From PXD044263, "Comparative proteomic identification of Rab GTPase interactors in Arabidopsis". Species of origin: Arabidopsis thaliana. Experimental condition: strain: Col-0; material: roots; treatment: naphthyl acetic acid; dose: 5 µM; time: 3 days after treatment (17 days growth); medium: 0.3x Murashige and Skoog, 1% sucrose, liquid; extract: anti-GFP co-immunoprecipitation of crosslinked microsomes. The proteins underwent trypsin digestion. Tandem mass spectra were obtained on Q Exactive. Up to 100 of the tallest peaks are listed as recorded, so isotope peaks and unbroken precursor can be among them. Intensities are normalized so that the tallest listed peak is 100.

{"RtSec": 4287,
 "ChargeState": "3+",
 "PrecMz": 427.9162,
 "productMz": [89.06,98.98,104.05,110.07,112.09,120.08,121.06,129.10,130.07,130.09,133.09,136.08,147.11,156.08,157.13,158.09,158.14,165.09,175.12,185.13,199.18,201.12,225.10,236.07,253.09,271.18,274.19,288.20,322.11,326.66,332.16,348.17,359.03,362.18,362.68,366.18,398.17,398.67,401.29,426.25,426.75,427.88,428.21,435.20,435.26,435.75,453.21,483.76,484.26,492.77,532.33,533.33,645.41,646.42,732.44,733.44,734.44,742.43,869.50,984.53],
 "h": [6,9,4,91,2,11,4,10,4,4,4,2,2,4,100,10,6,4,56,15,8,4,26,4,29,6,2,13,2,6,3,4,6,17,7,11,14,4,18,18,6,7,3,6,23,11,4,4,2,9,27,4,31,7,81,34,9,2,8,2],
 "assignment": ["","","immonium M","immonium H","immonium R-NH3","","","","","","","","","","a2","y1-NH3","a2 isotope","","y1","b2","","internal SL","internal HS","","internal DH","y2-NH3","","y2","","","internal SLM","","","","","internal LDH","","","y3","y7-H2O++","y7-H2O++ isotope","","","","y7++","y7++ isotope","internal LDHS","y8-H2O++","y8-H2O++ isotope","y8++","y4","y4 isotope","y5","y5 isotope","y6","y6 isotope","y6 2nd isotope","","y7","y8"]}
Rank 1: ALLDHSLMLLR
Est. probability: 99%
Modifications: none
Molecular formula: C57H100N16O15S
Monoisotopic mass: 1280.7275 Da
Bond coverage: 9 of 10
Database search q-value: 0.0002
Neutral mass: 1280.727 Da
Residues whose order the peaks leave open: A1-L2